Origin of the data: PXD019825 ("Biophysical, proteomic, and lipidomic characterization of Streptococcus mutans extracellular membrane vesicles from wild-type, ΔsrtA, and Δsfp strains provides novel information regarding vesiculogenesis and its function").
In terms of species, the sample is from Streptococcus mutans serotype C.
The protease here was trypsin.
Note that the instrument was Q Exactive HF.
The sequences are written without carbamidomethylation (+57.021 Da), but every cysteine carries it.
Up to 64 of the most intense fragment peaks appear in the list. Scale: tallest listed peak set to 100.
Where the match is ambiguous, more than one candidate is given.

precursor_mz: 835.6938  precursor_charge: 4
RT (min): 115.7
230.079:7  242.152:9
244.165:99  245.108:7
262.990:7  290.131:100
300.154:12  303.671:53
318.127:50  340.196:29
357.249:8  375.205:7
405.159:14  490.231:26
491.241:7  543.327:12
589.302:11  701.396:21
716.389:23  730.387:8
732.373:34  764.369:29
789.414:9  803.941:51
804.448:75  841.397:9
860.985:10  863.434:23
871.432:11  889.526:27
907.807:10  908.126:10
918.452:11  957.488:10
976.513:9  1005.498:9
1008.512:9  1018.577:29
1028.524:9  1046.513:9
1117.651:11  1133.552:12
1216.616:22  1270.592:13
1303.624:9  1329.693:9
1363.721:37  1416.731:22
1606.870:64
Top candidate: MWSPGGKFTITDELGIPTYQVEGSIFKIPK
Probability: 60%
Could also be: anything else - 40%
Observed mass: 3338.746 Da
Ion assignments:
230.079:7(?)  242.152:9(?)
244.165:99(y(2))  245.108:7(?)
262.990:7(?)  290.131:100(a(2))
300.154:12(int(ELG))  303.671:53(?)
318.127:50(b(2))  340.196:29(y(9)+++)
357.249:8(y(3))  375.205:7(?)
405.159:14(b(3))  490.231:26(int(PTYQ))
491.241:7(?)  543.327:12(?)
589.302:11(?)  701.396:21(?)
716.389:23(?)  730.387:8(?)
732.373:34(?)  764.369:29(?)
789.414:9(?)  803.941:51(y(14)++)
804.448:75(y(14)++ iso1)  841.397:9(?)
860.985:10(?)  863.434:23(?)
871.432:11(?)  889.526:27(?)
907.807:10(?)  908.126:10(?)
918.452:11(?)  957.488:10(b(18)-H2O++)
976.513:9(?)  1005.498:9(?)
1008.512:9(?)  1018.577:29(y(9))
1028.524:9(?)  1046.513:9(?)
1117.651:11(y(10))  1133.552:12(?)
1216.616:22(?)  1270.592:13(?)
1303.624:9(b(12)-H2O)  1329.693:9(?)
1363.721:37(?)  1416.731:22(?)
1606.870:64(y(14))